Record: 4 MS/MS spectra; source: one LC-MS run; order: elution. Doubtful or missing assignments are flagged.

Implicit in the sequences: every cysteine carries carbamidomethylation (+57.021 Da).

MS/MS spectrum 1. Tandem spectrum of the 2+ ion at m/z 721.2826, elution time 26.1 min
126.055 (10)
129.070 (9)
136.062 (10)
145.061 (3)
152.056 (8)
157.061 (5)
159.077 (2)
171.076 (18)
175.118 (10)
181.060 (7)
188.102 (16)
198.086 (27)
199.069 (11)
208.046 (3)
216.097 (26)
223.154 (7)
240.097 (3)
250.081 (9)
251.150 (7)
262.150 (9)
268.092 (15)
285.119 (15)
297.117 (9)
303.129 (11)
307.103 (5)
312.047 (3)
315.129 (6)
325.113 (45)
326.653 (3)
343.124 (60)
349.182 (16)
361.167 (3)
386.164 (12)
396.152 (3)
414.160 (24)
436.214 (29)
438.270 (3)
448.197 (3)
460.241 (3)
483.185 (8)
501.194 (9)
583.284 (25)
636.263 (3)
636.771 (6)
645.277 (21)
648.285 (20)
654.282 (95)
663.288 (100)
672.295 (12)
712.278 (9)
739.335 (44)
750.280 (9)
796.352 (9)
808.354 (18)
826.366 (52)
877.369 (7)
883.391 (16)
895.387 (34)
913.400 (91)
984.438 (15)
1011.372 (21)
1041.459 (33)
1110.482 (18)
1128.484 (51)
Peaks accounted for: 145.061 -> int(SG), 159.077 -> int(AS), 175.118 -> y(1), 188.102 -> a(2), 198.086 -> b(2)-18, 199.069 -> b(2)-17, 216.097 -> b(2), 262.150 -> y(2), 285.119 -> b(3)-18, 303.129 -> b(3), 343.124 -> b(4)-17, 349.182 -> y(3), 414.160 -> b(5)-17, 436.214 -> y(4), 501.194 -> b(6)-17, 583.284 -> y(5), 672.295 -> parent-98^2, 712.278 -> parent-18^2, 739.335 -> y(7)-98, 750.280 -> y(6), 826.366 -> y(8)-98, 913.400 -> y(9)-98, 984.438 -> y(10)-98, 1011.372 -> y(9), 1041.459 -> y(11)-98, 1128.484 -> y(12)-98
Putative IDs:
1) QSSGASSSS(ph)FSSSR: fairly confident
PTMs: phosphorylation on S9
Mass error: -0.8 ppm

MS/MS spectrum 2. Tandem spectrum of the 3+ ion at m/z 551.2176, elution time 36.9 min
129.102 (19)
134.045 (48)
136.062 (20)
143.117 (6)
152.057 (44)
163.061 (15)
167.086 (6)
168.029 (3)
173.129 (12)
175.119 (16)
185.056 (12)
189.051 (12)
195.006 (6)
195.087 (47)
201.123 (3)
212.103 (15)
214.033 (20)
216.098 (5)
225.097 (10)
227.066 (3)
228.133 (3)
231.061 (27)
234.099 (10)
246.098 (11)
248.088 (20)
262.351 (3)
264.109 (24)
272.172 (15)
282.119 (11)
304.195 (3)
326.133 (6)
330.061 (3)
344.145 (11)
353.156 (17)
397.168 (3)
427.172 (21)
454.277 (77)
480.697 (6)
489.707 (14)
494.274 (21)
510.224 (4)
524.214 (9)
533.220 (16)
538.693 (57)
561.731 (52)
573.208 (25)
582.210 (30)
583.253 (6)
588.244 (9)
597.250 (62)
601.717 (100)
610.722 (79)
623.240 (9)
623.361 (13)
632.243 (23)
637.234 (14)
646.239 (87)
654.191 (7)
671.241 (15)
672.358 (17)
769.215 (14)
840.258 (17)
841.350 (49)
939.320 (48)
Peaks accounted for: 134.045 -> y(1), 195.087 -> b(2), 216.098 -> int(SGA), 225.097 -> int(HS), 228.133 -> int(LN), 231.061 -> y(2)-17, 248.088 -> y(2), 264.109 -> b(3)-98, 282.119 -> int(HSG), 344.145 -> y(3)-17, 353.156 -> int(HSGA), 427.172 -> b(4)-98, 489.707 -> b(9)-98^2, 533.220 -> b(10)-98^2, 538.693 -> b(9)^2, 561.731 -> b(11)-98^2, 573.208 -> b(10)-18^2, 582.210 -> b(10)^2, 597.250 -> b(12)-98^2, 601.717 -> b(11)-18^2, 610.722 -> b(11)^2, 637.234 -> b(12)-18^2, 646.239 -> b(12)^2, 654.191 -> b(5), 671.241 -> b(6)-98, 769.215 -> b(6), 840.258 -> b(7), 841.350 -> b(8)-98, 939.320 -> b(8)
Putative IDs:
1) HGS(ph)YEDAVHSGALND: confident
PTMs: phosphorylation on S3
Mass error: -0.1 ppm

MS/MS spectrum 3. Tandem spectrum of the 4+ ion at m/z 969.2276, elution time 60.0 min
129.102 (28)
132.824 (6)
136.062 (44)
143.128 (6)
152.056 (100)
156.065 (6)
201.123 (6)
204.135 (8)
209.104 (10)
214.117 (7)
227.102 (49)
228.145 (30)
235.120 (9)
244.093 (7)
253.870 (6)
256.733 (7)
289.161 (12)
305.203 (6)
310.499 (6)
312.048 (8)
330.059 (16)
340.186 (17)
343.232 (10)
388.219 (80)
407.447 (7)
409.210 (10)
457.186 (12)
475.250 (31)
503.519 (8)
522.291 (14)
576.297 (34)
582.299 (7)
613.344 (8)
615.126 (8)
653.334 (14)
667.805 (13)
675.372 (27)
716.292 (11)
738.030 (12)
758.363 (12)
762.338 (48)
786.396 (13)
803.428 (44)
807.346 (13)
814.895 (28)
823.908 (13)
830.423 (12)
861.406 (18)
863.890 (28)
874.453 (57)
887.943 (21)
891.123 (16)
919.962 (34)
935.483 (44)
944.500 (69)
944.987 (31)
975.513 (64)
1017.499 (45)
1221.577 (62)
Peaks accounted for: 129.102 -> y(1)-18, 201.123 -> int(LS), 204.135 -> y(2), 214.117 -> int(NV), 227.102 -> int(PE), 228.145 -> b(2), 244.093 -> int(QD), 340.186 -> int(IPE), 388.219 -> y(4), 475.250 -> y(5), 576.297 -> y(6), 675.372 -> y(7), 716.292 -> b(13)^2, 738.030 -> b(20)^3, 786.396 -> y(8)-17, 803.428 -> y(8), 807.346 -> b(15)-18^2, 823.908 -> b(16)-98^2, 863.890 -> b(16)-18^2, 874.453 -> y(9), 887.943 -> b(17)-98^2, 944.500 -> b(18)-98^2, 944.987 -> y(18)^2, 975.513 -> y(10), 1221.577 -> y(12)
Putative IDs:
1) RAPS(ph)VANVGSHCDLSLKIPEISIQDMTAQVTSPSGK: leaning
2) RAPSVANVGS(ph)HCDLSLKIPEISIQDMTAQVTSPSGK: doubtful

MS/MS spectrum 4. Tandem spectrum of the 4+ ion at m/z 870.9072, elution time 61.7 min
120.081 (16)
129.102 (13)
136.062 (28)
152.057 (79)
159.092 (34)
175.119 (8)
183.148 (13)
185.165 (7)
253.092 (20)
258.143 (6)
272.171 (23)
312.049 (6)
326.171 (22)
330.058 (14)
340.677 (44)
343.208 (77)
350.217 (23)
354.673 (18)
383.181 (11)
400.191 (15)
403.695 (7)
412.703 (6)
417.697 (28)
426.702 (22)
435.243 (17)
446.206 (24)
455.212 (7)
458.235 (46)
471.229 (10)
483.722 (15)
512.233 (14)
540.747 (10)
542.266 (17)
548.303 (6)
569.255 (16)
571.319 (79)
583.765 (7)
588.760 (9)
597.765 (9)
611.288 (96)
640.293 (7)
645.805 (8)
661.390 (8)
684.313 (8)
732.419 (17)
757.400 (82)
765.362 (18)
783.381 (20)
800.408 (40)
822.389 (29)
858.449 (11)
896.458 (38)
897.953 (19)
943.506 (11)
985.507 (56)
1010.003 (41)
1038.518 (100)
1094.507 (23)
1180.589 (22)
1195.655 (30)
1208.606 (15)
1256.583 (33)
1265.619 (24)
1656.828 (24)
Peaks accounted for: 159.092 -> W immonium, 175.119 -> y(1), 272.171 -> y(2), 326.171 -> int(PID), 343.208 -> y(3), 354.673 -> b(7)-98^2, 383.181 -> b(8)-98^2, 400.191 -> b(3), 426.702 -> b(9)-98^2, 455.212 -> b(10)-98^2, 458.235 -> y(4), 471.229 -> b(4), 483.722 -> b(11)-98^2, 512.233 -> b(12)-98^2, 540.747 -> b(13)-98^2, 542.266 -> b(5), 569.255 -> b(14)-98^2, 571.319 -> y(5), 597.765 -> b(15)-98^2, 611.288 -> b(6)-98, 757.400 -> y(6), 765.362 -> b(8)-98, 800.408 -> y(14)^2, 985.507 -> y(8), 1010.003 -> y(19)^2, 1038.518 -> y(20)^2, 1094.507 -> b(26)-98^2, 1180.589 -> y(24)^2, 1195.655 -> y(10), 1656.828 -> y(15)
Putative IDs:
1) RNEAAS(ph)PGSGGGGGGLGPGAHGYGPSPIDLWLDAPR: confident
PTMs: phosphorylation on S6
Mass error: -0.3 ppm
Looks chimeric with: VIHDNFGIVEGLM(ox)TTVHAITATQK (3+, m/z 871.12): 350.217 -> b(3), 548.303 -> y(5), 661.390 -> y(6), 732.419 -> y(7), 783.381 -> b(7), 896.458 -> b(8)

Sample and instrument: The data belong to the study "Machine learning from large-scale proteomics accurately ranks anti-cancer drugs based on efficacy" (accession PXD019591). The specimen is from Homo sapiens. Conditions of this sample: material: cancer cell line. Protease used: trypsin. Mass spectrometer: Q Exactive Plus.